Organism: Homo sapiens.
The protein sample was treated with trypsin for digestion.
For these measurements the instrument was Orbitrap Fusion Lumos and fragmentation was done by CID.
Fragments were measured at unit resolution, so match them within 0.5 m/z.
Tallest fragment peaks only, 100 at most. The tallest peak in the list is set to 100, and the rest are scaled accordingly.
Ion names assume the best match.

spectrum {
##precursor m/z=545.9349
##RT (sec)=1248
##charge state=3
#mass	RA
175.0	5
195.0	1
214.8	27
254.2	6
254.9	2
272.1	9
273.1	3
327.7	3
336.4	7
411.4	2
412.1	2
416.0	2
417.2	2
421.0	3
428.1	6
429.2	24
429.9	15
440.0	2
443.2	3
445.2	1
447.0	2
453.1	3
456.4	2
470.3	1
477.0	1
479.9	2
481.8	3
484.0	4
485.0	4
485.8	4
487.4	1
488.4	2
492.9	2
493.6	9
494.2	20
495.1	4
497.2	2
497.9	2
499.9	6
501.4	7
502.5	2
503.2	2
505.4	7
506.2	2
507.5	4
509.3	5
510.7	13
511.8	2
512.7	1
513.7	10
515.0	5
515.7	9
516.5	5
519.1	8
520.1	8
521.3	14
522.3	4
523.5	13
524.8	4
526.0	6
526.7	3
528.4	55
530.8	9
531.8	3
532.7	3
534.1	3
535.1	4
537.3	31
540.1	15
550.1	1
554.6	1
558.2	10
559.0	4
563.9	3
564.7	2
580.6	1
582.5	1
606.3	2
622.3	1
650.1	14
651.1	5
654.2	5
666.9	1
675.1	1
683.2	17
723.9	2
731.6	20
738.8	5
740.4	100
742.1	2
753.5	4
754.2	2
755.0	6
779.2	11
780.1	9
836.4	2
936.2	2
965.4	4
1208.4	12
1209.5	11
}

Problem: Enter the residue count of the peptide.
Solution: The peptide is 11 residues long.

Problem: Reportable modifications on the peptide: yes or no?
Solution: Yes, it is modified: a TMTpro tag on the N-terminus.

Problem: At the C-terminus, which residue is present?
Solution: It is arginine (R).

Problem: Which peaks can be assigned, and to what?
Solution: 175.0 = y1 +R; 272.1 = y2 +P; 428.1 = y3 +R; 214.8 = y3^2+; 336.4 = y5^2+ +QD; 429.2 = y7^2+ +GE; 494.2 = y8^2+ +E; 558.2 = y9^2+ +E; 521.3 = b2 +[+304.2071]-SE; 650.1 = b3 +E; 779.2 = b4 +E; 965.4 = b6 +GE; 1208.4 = b8 +QD; 683.2 = b9^2+ +R; 731.6 = b10^2+ +P; 540.1 = parent-H2O^3+; 522.3 = b2 isotope; 651.1 = b3 isotope; 1209.5 = b8 isotope

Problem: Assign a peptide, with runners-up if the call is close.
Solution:
  [+304.2071]-SEEEGEQDRPR: firm, 99%

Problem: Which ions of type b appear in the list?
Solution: b2, b3, b4, b6, b8, b9 and b10.

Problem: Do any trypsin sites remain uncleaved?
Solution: No missed cleavages.